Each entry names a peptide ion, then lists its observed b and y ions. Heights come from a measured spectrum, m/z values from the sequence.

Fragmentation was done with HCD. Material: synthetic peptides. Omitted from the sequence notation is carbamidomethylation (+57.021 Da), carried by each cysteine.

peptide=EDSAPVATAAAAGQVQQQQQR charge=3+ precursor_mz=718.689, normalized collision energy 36
175.119(43) y1+
245.077(16) b2+
303.178(26) y2+
332.109(16) b3+
403.146(7) b4+
431.236(32) y3+
500.199(4) b5+
559.295(43) y4+
599.267(4) b6+
687.353(60) y5+
771.352(7) b8+
815.412(100) y6+
913.426(7) b10+
914.480(50) y7+
1042.539(13) y8+
1099.560(62) y9+
1170.597(41) y10+
1241.635(23) y11+
1312.672(20) y12+
1383.709(11) y13+
1484.756(4) y14+
1555.794(6) y15+

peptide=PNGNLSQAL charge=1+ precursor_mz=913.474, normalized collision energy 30
212.103(10) b2+
269.124(90) b3+
331.198(12) y3+
383.167(27) b4+
496.251(100) b5+
583.283(34) b6+
711.342(32) b7+
782.379(54) b8+

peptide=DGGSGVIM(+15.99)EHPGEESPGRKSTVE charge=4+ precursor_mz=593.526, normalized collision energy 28
148.060(23) y1+
173.056(28) b2+
230.077(26) b3+
247.129(3) y2+
317.109(9) b4+
374.131(6) b5+
437.243(3) y8++
458.228(5) y13+++
480.759(6) y9++
545.280(6) y10++
595.941(18) y16+++
633.635(100) y17+++
666.658(20) y18+++
685.665(68) y19+++
686.839(27) y13++
714.676(31) y20+++
733.683(25) y21+++
752.690(4) y22+++
755.368(10) y14++
819.890(12) y15++
893.407(20) y16++
949.949(11) y17++

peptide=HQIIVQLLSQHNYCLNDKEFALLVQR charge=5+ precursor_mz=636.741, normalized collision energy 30
175.119(23) y1+
201.627(5) y3++
246.650(5) b4++
258.169(8) y4++
266.125(41) b2+
296.184(11) b5++
303.178(36) y2+
314.711(3) y5++
360.214(15) b6++
379.209(43) b3+
402.246(100) y3+
416.756(4) b7++
492.293(86) b4+
515.330(86) y4+
552.332(11) y9++
591.361(47) b5+
609.846(3) y10++
628.321(3) y15+++
628.414(32) y5+
674.007(12) y16+++
699.451(28) y6+
706.394(9) b12++
719.420(55) b6+
723.409(14) y12++
745.704(28) y18+++
778.727(9) b19+++
783.399(42) y19+++
803.424(8) y13++
821.093(36) y20+++
827.750(7) b20+++
832.504(23) b7+
846.520(30) y7+
863.780(4) y21+++
867.941(12) b14++
884.956(5) y14++
924.483(9) b15++
941.978(11) y15++
975.562(24) y8+
1010.507(16) y16++
1039.018(14) b17++
1118.052(9) y18++

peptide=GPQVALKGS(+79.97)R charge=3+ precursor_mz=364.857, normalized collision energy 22
155.081(97) b2+
175.119(24) y1+
264.121(27) y4++
283.140(39) b3+
320.663(12) y5++
356.181(55) y6++
382.208(21) b4+
399.139(15) y3+
405.715(76) y7++
469.745(100) y8++
527.234(15) y4+
711.355(24) y6+

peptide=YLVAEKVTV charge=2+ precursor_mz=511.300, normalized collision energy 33
118.086(7) y1+
219.134(15) y2+
277.155(100) b2+
376.223(7) b3+
446.297(22) y4+
575.340(17) y5+
646.377(37) y6+
745.445(29) y7+
803.466(5) b7+
858.529(2) y8+

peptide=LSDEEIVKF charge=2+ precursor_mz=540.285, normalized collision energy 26
166.086(21) y1+
201.123(46) b2+
294.181(47) y2+
316.150(7) b3+
393.250(17) y3+
440.227(2) y7++
445.193(5) b4+
457.745(5) b8++
483.743(2) y8++
506.334(10) y4+
574.235(19) b5+
635.376(15) y5+
687.320(19) b6+
764.419(14) y6+
786.388(26) b7+
879.446(93) y7+
914.483(6) b8+
966.478(100) y8+